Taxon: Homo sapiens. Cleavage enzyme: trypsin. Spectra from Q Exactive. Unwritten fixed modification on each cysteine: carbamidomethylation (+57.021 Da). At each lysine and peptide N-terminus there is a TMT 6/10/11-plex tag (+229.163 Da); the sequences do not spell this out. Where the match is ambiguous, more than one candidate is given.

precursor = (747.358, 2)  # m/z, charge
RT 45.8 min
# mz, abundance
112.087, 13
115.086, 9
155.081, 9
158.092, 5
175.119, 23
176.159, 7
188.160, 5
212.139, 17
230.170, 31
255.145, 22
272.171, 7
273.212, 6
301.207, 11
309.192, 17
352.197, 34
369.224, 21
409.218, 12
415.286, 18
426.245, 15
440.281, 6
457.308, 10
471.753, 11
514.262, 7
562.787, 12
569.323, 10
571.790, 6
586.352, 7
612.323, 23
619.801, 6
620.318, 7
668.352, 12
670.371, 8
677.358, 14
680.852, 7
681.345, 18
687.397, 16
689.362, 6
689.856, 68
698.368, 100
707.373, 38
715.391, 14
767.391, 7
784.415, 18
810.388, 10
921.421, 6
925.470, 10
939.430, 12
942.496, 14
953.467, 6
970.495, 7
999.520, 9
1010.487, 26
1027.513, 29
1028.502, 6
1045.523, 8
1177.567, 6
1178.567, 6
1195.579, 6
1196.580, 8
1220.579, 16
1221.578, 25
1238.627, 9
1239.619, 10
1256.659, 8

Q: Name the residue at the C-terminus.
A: Arginine (R).

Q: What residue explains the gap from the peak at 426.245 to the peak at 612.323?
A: The residue matching the gap of 186.078 is tryptophan (W), residue mass 186.079.

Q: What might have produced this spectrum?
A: AREES(+79.97)WGPPR
Confidence: 99%
Lower-ranked matches: n/a

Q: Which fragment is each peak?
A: y1+ 175.12, y2+ 272.17, y3+ 369.22, y4+ 426.25, y5+ 612.32, b1+ 301.21, b2+ 457.31, b3+ 586.35, b4+ 715.39, y1-NH3+ 158.09, y2-NH3+ 255.15, y3-NH3+ 352.20, y4-NH3+ 409.22, y6-H3PO4+ 681.35, y7-H3PO4+ 810.39, y8-H3PO4+ 939.43, b2-NH3+ 440.28, b3-NH3+ 569.32, b5-H3PO4+ 784.42, b6-H3PO4+ 970.50, b7-H3PO4+ 1027.51, b7-H3PO4++ 514.26, b8-H3PO4++ 562.79, a1+ 273.21, a4+ 687.40, prec-H3PO4++ 698.37, internal-GP 155.08, imm. R-NH3 112.09, whole tag 230.17

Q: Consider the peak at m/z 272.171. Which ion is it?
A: Peak m/z 272.171 -> y2+: the last 2 residues (PR), charge 1+.

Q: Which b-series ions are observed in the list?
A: b1, b2, b3 and b4.